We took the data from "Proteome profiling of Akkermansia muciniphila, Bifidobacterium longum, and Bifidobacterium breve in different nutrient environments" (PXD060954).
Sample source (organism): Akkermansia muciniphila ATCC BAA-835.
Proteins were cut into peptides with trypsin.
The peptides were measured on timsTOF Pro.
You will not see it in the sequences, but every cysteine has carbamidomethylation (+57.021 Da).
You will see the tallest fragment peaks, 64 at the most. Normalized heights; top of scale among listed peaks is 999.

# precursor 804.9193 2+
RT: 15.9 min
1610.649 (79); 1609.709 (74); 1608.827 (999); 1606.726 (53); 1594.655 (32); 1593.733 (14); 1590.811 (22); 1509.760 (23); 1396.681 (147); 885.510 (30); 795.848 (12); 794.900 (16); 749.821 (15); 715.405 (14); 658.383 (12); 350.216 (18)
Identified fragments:
- y6, 658.383
- y7, 715.405
- y9, 885.510
- y14, 1396.681
- y15, 1509.760
- b3, 350.216
- parent, 1608.827
Rank 1: VLHGDSDGLGGLVVDR, probable
Modified residues: none; Monoisotopic mass: 1607.8267 Da; Error: -1.7 ppm; Explained intensity: 80%; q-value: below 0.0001; Precursor neutral mass: 1607.824 Da; Order taken from the database: G4-D7, G8-L9, G11-R16